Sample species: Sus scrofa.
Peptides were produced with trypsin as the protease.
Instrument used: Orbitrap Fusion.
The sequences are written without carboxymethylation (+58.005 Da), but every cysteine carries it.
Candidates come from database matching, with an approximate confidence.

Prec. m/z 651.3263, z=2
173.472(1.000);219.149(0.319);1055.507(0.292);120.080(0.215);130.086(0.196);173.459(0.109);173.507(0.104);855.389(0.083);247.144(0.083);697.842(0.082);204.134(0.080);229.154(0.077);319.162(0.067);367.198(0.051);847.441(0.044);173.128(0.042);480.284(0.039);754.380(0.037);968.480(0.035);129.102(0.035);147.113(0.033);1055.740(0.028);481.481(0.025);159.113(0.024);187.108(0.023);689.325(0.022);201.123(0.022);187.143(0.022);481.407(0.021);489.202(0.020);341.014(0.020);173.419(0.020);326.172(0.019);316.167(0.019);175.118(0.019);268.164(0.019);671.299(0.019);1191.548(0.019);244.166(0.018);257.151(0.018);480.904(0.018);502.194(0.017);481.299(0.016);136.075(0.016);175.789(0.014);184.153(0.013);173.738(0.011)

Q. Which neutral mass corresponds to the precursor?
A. 1300.638 Da = 2 × (m/z − 1.00728).

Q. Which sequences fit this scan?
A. {"FVSLCDVLYGK": 0.99}

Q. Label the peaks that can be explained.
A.
  219.149 a2
  1055.507 y9
  120.080 imm(F)
  130.086 y1-NH3
  855.389 y7
  247.144 b2
  204.134 y2
  367.198 y3
  173.128 int SL-CO
  480.284 y4
  968.480 y8
  129.102 y1-H2O
  147.113 y1
  187.108 y2-NH3
  201.123 int SL
  489.202 int LCDV
  316.167 b3-H2O
  136.075 imm(Y)

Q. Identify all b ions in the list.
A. b2.